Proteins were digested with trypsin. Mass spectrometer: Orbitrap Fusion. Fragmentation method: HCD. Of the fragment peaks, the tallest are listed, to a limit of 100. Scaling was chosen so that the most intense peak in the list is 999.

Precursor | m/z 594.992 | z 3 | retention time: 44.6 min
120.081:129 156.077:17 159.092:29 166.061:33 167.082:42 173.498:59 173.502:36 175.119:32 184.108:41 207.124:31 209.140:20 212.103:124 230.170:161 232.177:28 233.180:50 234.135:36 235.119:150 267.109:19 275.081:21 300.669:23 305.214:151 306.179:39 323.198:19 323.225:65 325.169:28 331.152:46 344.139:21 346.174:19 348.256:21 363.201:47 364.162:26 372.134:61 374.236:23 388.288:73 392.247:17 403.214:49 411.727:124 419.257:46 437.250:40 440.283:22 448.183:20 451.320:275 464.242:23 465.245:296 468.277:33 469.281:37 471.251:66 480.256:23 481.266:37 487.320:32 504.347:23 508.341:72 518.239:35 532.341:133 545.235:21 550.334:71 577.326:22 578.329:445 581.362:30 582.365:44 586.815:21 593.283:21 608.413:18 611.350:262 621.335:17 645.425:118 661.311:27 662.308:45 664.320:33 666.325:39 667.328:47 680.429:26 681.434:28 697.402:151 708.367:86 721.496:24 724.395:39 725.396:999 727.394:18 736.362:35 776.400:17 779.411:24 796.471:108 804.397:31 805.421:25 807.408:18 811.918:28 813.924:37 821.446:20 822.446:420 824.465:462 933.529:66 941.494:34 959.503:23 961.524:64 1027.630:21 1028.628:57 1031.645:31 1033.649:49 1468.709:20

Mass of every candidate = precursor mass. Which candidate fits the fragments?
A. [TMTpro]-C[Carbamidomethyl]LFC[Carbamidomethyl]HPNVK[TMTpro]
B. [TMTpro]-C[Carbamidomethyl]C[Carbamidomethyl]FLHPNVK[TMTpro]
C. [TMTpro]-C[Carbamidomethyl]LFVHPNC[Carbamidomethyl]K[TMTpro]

The peptide is [TMTpro]-C[Carbamidomethyl]LFVHPNC[Carbamidomethyl]K[TMTpro] (C). Looking at matched b and y ions, we get 4 for A, 2 for B and 15 for C.

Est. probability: 0.99
Interpreted peaks:
120.081 immonium F
184.108 PN-CO internal
207.124 HP-CO internal
212.103 PN internal
235.119 HP internal
275.081 NC[Carbamidomethyl] internal
305.214 cleaved tag
306.179 y(2) 2+
363.201 y(3) 2+
372.134 PNC[Carbamidomethyl] internal
403.214 y(4)-NH3 2+
411.727 y(4) 2+
437.250 a(1)
451.320 y(1)
465.245 b(1)
480.256 y(5) 2+
481.266 b(5) 2+
550.334 a(2)
578.329 b(2)
586.815 b(7) 2+
611.350 y(2)
697.402 a(3)
708.367 y(3)-NH3
725.396 b(3)
796.471 a(4)
805.421 y(4)-NH3
822.446 y(4)
824.465 b(4)
933.529 a(5)
959.503 y(5)
961.524 b(5)